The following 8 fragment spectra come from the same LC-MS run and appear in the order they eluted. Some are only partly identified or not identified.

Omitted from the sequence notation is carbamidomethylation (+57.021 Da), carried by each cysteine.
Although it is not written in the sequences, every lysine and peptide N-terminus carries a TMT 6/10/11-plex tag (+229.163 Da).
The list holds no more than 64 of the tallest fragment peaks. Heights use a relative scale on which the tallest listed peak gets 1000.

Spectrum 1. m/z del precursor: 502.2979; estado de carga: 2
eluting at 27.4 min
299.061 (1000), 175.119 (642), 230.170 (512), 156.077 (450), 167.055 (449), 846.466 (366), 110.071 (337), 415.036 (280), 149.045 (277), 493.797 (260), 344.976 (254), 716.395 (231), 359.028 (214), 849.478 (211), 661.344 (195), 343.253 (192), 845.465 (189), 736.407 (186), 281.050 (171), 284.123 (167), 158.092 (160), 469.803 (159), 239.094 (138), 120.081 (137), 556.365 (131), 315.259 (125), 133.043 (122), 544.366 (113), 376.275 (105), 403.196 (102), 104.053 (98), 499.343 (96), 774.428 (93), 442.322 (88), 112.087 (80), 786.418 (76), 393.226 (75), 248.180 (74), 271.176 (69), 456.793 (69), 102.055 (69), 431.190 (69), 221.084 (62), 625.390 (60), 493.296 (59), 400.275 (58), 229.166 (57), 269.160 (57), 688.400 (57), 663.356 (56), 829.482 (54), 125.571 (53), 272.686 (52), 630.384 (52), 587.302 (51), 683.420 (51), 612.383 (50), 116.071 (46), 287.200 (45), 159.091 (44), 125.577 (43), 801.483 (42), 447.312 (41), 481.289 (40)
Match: LGVGCIR
Est. probability: 0.85
Mods: only the fixed ones | Intensity explained: 28% | Observed mass: 1002.581 Da
What each peak is: R-17 immonium (112.087), C(cam) immonium (133.043), y1-17 (158.092), y1 (175.119), whole tag (230.170), y2-17 (271.176), a1 (315.259), b1 (343.253), b2 (400.275), precursor-18^2+ (493.296), b3 (499.343), b4 (556.365), y6 (661.344), a5 (688.400), b5 (716.395), a6 (801.483), b6 (829.482)

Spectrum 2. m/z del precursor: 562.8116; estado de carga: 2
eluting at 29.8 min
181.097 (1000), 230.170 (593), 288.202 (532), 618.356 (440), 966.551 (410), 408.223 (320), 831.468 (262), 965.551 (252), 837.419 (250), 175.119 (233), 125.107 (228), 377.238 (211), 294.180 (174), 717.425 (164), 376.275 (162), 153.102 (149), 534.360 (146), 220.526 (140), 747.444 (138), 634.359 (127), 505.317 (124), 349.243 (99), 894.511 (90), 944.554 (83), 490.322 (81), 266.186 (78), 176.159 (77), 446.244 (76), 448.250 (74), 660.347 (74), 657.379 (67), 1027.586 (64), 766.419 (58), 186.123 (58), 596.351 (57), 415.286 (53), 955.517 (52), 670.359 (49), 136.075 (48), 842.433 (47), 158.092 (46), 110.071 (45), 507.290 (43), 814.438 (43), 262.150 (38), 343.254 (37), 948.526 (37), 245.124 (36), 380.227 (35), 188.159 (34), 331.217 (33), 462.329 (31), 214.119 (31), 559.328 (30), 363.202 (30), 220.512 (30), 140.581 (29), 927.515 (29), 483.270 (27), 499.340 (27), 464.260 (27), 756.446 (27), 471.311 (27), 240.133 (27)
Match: TDLYDLR
Est. probability: 0.40
Observed mass: 1123.609 Da
What each peak is: Y immonium (136.075), y1-17 (158.092), y1 (175.119), whole tag (230.170), y2 (288.202), b1 (331.217), b2 (446.244), b3 (559.328), b5 (837.419)

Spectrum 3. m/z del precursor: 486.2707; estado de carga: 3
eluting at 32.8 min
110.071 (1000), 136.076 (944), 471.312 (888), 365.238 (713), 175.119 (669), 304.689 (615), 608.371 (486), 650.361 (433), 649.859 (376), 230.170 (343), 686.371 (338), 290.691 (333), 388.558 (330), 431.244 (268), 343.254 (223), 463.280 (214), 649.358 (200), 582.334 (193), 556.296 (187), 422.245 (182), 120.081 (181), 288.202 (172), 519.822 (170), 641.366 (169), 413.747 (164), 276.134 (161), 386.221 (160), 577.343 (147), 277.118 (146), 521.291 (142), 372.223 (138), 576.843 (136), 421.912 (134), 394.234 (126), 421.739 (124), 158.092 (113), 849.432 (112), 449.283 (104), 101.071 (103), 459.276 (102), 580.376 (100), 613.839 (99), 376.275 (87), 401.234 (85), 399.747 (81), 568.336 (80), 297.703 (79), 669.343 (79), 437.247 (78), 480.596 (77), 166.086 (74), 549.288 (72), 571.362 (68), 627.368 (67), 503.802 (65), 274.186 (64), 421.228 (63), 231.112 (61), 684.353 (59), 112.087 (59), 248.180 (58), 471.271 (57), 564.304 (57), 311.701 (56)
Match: unidentified
Observed mass: 1455.790 Da

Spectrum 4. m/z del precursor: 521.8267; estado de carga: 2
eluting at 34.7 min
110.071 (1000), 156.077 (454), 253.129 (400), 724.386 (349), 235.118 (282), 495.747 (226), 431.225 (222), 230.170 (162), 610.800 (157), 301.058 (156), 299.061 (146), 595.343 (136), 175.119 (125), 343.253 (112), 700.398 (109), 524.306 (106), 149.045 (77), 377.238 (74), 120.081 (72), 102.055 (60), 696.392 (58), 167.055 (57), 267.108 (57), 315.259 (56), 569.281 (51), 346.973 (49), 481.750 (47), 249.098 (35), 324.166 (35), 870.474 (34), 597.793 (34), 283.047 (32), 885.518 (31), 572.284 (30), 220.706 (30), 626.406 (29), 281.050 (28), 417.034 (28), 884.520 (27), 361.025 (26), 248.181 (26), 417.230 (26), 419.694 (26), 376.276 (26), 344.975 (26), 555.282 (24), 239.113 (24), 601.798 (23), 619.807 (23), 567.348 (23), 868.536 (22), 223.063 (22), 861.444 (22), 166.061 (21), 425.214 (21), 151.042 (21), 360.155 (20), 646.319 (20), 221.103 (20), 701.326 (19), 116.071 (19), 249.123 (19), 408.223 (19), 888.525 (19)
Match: unassigned
Observed mass: 1041.639 Da

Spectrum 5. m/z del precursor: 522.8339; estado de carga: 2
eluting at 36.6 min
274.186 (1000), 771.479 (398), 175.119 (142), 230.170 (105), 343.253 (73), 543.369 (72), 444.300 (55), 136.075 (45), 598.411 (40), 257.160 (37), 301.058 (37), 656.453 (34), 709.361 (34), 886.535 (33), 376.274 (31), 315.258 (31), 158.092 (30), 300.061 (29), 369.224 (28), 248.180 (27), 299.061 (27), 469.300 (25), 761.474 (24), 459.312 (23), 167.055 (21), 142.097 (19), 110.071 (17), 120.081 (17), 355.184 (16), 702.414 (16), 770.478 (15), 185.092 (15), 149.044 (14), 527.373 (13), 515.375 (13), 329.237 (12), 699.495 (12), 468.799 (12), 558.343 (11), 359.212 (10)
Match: LTVIDVR
Est. probability: 0.90
Mods: only the fixed ones | Intensity explained: 77% | Observed mass: 1043.653 Da
What each peak is: y1-17 (158.092), y1 (175.119), whole tag (230.170), y2-17 (257.160), y2 (274.186), a1 (315.258), b1 (343.253), b2 (444.300), a3 (515.375), b3 (543.369), b4 (656.453), y6 (702.414), b5 (771.479)
Another precursor seems to contribute: VVVAYVPNEPPR, 3+, precursor 523.64. Ions: y3 (369.224), b3 (527.373), b4 (598.411), y6 (709.361), b5 (761.474)

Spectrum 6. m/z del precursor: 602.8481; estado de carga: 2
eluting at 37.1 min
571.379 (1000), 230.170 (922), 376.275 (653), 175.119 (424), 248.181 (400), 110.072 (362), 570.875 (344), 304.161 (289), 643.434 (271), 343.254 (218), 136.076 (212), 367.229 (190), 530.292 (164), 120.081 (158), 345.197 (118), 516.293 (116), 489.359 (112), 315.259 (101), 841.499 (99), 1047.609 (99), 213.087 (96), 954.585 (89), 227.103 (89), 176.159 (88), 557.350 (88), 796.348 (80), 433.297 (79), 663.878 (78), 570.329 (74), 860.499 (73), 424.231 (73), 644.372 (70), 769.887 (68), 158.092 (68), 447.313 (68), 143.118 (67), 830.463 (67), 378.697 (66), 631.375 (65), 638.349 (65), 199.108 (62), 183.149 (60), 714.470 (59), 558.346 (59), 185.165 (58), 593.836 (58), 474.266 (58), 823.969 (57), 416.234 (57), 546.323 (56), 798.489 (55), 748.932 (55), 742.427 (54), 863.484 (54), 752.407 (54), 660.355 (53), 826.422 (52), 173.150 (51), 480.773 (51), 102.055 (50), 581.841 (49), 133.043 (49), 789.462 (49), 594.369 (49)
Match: DAPFIGLSR
Est. probability: 0.70
Observed mass: 1203.682 Da
What each peak is: F immonium (120.081), y1-17 (158.092), y1 (175.119), whole tag (230.170), b1 (345.197), b2 (416.234), b4 (660.355), y7 (789.462), b6 (830.463), y8 (860.499)

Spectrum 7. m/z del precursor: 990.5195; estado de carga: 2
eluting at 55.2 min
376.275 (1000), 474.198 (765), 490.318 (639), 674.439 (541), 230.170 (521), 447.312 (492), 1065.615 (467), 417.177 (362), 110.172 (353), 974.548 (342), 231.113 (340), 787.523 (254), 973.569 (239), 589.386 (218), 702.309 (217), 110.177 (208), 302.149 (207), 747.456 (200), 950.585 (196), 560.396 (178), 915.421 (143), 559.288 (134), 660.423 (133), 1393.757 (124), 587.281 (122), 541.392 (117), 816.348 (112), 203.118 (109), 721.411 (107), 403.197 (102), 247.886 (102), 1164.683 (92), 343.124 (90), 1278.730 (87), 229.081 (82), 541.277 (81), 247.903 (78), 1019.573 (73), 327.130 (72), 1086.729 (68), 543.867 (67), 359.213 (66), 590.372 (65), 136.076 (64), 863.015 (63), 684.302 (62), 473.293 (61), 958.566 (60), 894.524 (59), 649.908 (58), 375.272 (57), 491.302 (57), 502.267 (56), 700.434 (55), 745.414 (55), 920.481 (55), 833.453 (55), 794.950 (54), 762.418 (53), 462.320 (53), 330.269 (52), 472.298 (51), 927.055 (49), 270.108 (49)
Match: no reliable match
Observed mass: 1979.024 Da

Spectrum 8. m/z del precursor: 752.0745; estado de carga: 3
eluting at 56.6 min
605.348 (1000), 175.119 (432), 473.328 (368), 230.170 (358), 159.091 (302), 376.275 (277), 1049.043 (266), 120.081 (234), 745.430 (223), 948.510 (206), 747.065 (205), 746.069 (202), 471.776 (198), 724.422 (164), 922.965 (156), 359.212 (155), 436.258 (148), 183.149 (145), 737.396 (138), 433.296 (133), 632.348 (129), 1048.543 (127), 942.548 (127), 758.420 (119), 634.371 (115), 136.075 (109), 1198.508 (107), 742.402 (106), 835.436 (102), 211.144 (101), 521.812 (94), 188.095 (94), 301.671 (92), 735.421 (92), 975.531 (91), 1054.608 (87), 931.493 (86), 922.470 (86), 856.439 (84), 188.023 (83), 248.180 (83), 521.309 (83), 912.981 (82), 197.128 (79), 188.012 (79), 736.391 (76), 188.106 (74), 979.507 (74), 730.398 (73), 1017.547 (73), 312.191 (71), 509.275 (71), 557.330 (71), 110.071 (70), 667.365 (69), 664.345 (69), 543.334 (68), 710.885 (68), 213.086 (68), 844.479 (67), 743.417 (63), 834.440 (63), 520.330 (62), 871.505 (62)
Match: unassigned
Observed mass: 2253.202 Da

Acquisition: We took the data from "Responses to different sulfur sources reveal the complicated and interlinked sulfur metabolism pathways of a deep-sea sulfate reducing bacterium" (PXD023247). Species sampled: Oceanidesulfovibrio marinus. Experimental condition: run type: fraction series; strain: CS1; material: cells. The protein sample was treated with trypsin for digestion. Which instrument and fragmentation? Q Exactive Plus and HCD.